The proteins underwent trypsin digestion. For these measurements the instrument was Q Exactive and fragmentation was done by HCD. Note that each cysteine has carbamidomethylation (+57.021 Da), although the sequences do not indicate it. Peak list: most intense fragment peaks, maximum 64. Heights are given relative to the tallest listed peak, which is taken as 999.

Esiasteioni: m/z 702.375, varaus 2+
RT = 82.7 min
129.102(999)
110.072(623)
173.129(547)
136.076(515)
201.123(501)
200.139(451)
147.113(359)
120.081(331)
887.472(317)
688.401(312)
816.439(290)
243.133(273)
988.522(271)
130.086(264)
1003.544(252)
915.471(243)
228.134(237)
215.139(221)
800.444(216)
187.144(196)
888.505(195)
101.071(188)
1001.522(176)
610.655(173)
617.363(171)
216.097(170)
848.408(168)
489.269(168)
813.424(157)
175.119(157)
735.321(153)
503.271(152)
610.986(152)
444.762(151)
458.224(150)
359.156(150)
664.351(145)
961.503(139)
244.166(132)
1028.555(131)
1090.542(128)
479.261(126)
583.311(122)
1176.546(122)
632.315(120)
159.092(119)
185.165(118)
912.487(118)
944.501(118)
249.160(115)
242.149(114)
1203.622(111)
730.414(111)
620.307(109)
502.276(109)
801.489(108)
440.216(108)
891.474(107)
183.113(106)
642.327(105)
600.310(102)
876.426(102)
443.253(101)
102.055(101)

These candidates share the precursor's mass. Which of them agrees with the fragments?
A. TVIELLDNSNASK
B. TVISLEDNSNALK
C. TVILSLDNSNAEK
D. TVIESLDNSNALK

A

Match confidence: confident
Labelled peaks:
102.055	Imm-E
129.102	y1-H2O+
130.086	y1-NH3+
147.113	y1+
173.129	a2+
183.113	b2-H2O+
201.123	b2+
359.156	y7-H2O++
443.253	b4+
620.307	y6+
735.321	y7+
848.408	y8+
961.503	y9+
1090.542	y10+
1203.622	y11+